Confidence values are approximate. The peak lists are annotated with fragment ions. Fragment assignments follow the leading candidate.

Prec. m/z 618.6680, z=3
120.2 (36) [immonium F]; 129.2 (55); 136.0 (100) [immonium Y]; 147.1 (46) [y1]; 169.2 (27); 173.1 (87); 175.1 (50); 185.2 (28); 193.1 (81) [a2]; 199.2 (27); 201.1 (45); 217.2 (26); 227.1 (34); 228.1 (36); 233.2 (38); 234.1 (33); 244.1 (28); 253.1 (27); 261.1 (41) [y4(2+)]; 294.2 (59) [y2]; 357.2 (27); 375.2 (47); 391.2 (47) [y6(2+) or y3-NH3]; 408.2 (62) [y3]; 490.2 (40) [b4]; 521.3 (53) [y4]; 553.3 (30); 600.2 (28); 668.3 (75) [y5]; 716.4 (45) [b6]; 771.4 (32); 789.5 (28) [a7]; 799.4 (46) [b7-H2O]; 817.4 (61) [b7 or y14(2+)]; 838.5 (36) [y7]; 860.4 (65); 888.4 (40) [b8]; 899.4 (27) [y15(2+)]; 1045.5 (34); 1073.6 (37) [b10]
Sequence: GYLRPETAQGIFLNFK
Estimated probability: 99%
Close rivals: none in contention
Modified residues: none
Calculated monoisotopic mass: 1852.9836 Da
Precursor error: -0.8 ppm
Bonds covered: 11 of 15
Termini: one end was not made by the enzyme
Residues whose order the peaks leave open: Y2-R4, P5-E6, T7-A8

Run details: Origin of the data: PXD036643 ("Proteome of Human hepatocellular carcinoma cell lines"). Origin (species): Homo sapiens. Proteomic profiling of nine commonly used hepatocellular carcinoma cell lines, with each cell line's digest fractionated by high-pH reversed-phase chromatography into six fractions and analysed by data-dependent LC-MS/MS. The aim is a proteome overview of the cell lines and a spectral library for DIA quantification. The runs here are the six fractions of one replicate of the HCCLM3 cell line. Protease for the digest: trypsin. Mass spectrometer Q Exactive HF, fragmentation HCD. Fragments were measured at unit resolution, so match them within 0.5 m/z.